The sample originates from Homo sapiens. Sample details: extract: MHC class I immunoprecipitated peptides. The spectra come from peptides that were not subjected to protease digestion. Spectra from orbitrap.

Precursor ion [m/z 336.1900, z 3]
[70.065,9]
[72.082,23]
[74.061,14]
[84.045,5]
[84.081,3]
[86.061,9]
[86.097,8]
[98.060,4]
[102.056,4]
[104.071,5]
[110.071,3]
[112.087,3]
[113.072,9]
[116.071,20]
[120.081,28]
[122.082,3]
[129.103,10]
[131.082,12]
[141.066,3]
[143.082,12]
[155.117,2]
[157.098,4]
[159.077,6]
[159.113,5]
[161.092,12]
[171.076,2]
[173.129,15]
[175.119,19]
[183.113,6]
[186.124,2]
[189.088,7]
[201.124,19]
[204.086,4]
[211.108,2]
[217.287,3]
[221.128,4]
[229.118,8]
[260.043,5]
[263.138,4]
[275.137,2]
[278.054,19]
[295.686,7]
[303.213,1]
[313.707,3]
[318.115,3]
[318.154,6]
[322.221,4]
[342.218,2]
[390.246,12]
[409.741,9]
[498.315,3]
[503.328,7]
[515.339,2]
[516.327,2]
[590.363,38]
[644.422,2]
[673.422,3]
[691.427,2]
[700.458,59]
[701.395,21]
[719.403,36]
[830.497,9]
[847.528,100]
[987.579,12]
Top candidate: STVESLSKR - 99%
Chemical formula: C41H75N13O16
Theoretical neutral mass: 1005.5455 Da
Intensity explained: 34%
Cleavages seen: 7 of 8
What each peak is: 590.363 [y5], 719.403 [y6], 72.082 [imm V], 701.395 [y6-H2O], 175.119 [y1], 74.061 [imm T], 390.246 [y3], 161.092 [a2], 409.741 [y7++], 86.097 [imm L/I], 189.088 [b2], 503.328 [y4], 295.686 [y5++], 84.045 [imm E-H2O], 102.056 [imm E], 112.087 [imm R-NH3], 84.081 [imm K-NH3], 171.076 [b2-H2O], 303.213 [y2]